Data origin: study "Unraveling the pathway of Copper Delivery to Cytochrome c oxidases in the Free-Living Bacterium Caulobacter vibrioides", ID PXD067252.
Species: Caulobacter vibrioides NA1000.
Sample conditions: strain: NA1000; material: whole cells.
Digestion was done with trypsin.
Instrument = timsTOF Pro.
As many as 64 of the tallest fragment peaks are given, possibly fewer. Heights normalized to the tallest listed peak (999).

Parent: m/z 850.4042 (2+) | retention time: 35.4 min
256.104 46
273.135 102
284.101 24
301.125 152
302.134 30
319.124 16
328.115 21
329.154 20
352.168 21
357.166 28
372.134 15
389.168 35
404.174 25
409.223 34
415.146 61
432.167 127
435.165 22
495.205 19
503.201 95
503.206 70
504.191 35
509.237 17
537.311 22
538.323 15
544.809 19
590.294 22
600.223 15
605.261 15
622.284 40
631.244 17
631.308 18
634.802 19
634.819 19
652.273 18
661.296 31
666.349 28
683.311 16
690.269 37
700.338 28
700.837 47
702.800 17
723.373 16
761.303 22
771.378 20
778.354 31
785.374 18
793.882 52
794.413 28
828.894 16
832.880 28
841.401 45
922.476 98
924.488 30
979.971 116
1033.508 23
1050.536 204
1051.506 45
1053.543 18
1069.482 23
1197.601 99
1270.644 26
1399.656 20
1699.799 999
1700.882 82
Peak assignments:
273.135,a2
284.101,b2-NH3
301.125,b2
404.174,a3
415.146,b3-NH3
432.167,b3
503.206,b4
537.311,y4
590.294,y11-H2O 2+
634.819,y12 2+
666.349,y5
690.269,b6-NH3
700.338,y13 2+
700.837,y13 2+ M+1
761.303,b7-NH3
794.413,y6
841.401,precursor-H2O 2+
922.476,y8
1033.508,y10-NH3
1050.536,y10
1197.601,y11
1399.656,y13
1699.799,precursor
Shortlist:
* NWMAFGAGAQESFRK	99%
Modified residues: none | Elemental formula: C76H110N22O21S | Share of listed intensity explained: 65% | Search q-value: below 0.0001 | Taxon: Caulobacter vibrioides | Precursor neutral mass: 1698.794 Da